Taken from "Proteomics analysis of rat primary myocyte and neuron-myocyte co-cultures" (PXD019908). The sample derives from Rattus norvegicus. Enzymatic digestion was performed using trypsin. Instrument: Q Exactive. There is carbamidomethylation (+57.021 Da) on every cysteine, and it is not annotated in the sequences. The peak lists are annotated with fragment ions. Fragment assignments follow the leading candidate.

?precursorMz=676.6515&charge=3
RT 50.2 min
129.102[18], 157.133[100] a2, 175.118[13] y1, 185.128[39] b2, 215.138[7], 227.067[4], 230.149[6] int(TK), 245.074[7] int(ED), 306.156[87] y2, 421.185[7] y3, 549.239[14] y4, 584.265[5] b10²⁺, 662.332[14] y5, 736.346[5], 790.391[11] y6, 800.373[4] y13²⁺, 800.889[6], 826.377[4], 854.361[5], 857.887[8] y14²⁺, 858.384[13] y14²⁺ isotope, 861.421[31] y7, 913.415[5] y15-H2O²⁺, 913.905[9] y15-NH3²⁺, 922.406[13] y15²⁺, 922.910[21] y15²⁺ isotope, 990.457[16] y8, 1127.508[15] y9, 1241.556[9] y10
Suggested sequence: ALEDETKNHEAQIQDMR
Posterior probability: 0.99
Close rivals: none
PTMs: none | Chemical formula: C82H134N26O32S | Matched intensity: 90% | Bonds covered: 13 of 16 | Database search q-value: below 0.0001 | Observed mass: 2026.933 Da